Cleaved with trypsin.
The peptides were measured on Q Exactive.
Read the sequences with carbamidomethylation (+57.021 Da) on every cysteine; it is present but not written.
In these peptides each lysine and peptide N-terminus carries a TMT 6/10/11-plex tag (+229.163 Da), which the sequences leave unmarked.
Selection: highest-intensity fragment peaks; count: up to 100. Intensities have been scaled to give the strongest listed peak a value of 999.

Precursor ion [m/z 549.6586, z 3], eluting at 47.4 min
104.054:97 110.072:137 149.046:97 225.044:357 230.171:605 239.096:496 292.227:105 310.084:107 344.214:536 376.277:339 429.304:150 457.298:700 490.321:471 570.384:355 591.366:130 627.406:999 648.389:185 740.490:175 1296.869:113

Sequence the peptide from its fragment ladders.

Precursor m/z 549.6586 at 3+ works out to 1645.954 Da neutral mass.

y ladder (C-terminus first), start = water + proton (19.018):
y1 376.277: +357.259 = K(+229.16)
y2 490.321: +114.044 = N
y3 591.366: +101.045 = T
y4 648.389: +57.023 = G
Last y -> MH+ (whole peptide): 998.57 = a gap, left open

Reading the b ions from the N-terminus, with a proton (1.007) as the start:
b1 344.214: +343.207 = N with the terminal +229.16
b2 457.298: +113.084 = L/I
b3 570.384: +113.086 = L/I
b4 627.406: +57.022 = G
b5 740.490: +113.084 = L/I

Given the precursor mass, the b ion at 740.490 and the y ion at 648.389 break bonds that are 259.09 apart: tentatively C(+57.02) + V, or M + Q, order unknown

Result: NLLGL[259.09]GTNK, incomplete where a mass is shown. I and L are not distinguished.

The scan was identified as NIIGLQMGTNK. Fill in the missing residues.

259.09 Da is QM, whose residues add up to 259.099.
Whole peptide: calculated 1645.959 Da, measured 1645.954.

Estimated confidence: almost certain, 99%
Peak identities:
m/z 104.054: imm(M)
m/z 230.171: intact tag
m/z 344.214: b1
m/z 376.277: y1
m/z 429.304: a2
m/z 457.298: b2
m/z 490.321: y2
m/z 570.384: b3
m/z 591.366: y3
m/z 627.406: b4
m/z 648.389: y4
m/z 740.490: b5